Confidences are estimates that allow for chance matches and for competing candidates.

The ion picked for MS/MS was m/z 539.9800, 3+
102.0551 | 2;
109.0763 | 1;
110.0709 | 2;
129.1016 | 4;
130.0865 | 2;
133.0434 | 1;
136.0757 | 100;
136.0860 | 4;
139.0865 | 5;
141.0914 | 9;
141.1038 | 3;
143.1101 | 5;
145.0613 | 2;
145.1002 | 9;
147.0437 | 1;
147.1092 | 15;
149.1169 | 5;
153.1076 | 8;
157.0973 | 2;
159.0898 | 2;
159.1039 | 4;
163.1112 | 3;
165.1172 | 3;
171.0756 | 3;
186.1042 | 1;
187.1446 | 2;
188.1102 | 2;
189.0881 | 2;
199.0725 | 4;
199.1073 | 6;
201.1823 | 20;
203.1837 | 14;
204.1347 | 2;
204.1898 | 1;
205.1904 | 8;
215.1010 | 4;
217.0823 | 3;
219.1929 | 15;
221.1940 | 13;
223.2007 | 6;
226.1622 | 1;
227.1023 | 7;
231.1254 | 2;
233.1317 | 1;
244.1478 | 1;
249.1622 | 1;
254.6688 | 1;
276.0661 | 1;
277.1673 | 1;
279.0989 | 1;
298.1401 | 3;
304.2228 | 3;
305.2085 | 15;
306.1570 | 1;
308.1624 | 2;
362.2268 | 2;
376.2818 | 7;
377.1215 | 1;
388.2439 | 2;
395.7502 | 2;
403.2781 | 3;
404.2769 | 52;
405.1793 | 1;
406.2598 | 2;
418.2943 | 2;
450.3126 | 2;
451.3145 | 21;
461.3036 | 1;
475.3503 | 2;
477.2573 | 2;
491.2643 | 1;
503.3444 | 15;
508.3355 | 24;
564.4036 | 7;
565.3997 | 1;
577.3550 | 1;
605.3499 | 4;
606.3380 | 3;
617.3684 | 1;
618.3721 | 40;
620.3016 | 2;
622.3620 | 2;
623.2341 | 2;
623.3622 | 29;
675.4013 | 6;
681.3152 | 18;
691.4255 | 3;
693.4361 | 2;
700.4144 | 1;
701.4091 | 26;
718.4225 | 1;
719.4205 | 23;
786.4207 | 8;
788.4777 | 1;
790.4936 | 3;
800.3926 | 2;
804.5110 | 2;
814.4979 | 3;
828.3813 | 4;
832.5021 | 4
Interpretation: [iTRAQ8plex]-VVDTLYDGK[iTRAQ8plex]
ID confidence: confident, 99%
Could also be: none
Mods: an iTRAQ 8-plex tag on the N-terminus and an iTRAQ 8-plex tag on K9; Elemental formula: C59[13C]14H120N16[15N]2O22; Theoretical neutral mass: 1616.9235 Da; Intensity explained: 57%; Backbone bonds with an ion: 8 of 8; Measured neutral mass: 1616.918 Da
Fragment annotation:
136.0757 immonium Y
215.1010 internal VD
217.0823 internal DT
226.1622 y1++
254.6688 y2++
305.2085 intact tag
376.2818 a1+
404.2769 b1+
451.3145 y1+
475.3503 a2+
503.3444 b2+
508.3355 y2+
605.3499 y3-H2O+
606.3380 y3-NH3+
618.3721 b3+
623.3622 y3+
691.4255 a4+
701.4091 b4-H2O+
719.4205 b4+
786.4207 y4+
804.5110 a5+
814.4979 b5-H2O+
832.5021 b5+

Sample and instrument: Taxon: Capra hircus. Proteolysis: trypsin. Measured on Q Exactive HF.